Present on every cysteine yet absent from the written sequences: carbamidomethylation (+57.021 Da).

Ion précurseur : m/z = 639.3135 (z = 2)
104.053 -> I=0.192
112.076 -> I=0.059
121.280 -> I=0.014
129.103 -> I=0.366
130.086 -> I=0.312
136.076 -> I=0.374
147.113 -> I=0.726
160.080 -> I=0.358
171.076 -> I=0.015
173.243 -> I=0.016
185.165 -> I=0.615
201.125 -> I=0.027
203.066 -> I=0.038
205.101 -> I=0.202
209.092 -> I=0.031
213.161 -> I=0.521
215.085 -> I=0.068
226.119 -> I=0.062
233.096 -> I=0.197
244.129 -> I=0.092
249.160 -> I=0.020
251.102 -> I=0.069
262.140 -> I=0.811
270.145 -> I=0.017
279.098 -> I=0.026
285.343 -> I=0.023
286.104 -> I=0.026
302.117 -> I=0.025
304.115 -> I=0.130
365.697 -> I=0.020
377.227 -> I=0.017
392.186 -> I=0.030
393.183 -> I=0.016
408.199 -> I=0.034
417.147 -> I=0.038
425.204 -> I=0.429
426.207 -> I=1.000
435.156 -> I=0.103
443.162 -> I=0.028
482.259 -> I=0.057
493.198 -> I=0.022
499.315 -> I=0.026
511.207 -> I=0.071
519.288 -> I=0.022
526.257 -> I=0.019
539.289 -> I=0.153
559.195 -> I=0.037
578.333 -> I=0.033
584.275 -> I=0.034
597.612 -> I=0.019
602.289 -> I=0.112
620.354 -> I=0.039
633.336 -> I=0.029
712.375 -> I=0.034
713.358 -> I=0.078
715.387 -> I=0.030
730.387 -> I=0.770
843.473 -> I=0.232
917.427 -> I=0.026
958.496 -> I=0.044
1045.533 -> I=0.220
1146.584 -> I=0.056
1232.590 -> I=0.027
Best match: MTSDIPNRSEK
Chance of being right: 99%
Competing matches: n/a
Modifications: none
Bond coverage: 8 of 10
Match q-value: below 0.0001
Source protein: DNA-directed RNA polymerase subunit beta (rpoB, A0A0B7GX19)
Protein positions: 814-824
Measured neutral mass: 1276.612 Da
Order not fixed by the main ion series: R8-E10
Interpreted peaks: y1 at 147.11 | y4 at 519.29 | y5 at 633.34 | y6 at 730.39 | y6^2 at 365.70 | y7 at 843.47 | y8 at 958.50 | y9 at 1045.53 | y10 at 1146.58 | b2 at 233.10 | b4 at 435.16 | y1-H2O at 129.10 | y1-NH3 at 130.09 | y6-H2O at 712.38 | y6-NH3 at 713.36 | b2-H2O at 215.09 | b3-H2O at 302.12 | b4-H2O at 417.15 | a2 at 205.10 | internal TSD-H2O at 286.10 | internal TSD at 304.12 | immonium M at 104.05

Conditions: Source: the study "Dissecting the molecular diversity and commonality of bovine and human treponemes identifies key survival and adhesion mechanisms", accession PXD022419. Sample details: material: cell pellet. Digest: trypsin. Measured on Q Exactive.